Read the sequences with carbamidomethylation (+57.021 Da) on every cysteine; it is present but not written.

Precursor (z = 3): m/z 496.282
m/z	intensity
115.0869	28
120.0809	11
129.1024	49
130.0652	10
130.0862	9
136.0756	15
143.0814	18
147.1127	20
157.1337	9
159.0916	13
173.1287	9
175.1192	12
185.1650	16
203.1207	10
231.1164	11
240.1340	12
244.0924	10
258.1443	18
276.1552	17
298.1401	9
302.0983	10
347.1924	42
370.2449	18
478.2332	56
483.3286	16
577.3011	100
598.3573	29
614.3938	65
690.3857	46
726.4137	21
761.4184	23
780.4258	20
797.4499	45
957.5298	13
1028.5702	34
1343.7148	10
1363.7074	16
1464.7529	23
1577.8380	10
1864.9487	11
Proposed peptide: KQLLDQAIVMAEK, probability 0.99
Modified residues: none; Chemical formula: C65H115N17O20S; Explained intensity: 64%; Backbone bonds with an ion: 10 of 12; Protein: Dolichyl-diphosphooligosaccharide--protein glycosyltransferase subunit 1 (NEMVEDRAFT_v1g241029, A7RVR9); Position in protein: 554-566; Taxon: Nematostella vectensis; Measured neutral mass: 1485.824 Da
Fragment annotation: b2-H2O++ (120.0809), y1-H2O (129.1024), y1-NH3 (130.0862), y1 (147.1127), int VM-CO (203.1207), int VM (231.1164), b2-NH3 (240.1340), int DQ (244.0924), y2-H2O (258.1443), y2 (276.1552), y3 (347.1924), b3 (370.2449), y4 (478.2332), b4 (483.3286), y5 (577.3011), b5 (598.3573), y6 (690.3857), b6 (726.4137), y7 (761.4184), b7-NH3 (780.4258), b7 (797.4499)

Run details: The sample originates from Nematostella vectensis. Peptides were produced with trypsin as the protease. The instrument in this experiment was Q Exactive. Processing: isotope clusters collapsed and converted to charge 1; other peaks left as measured.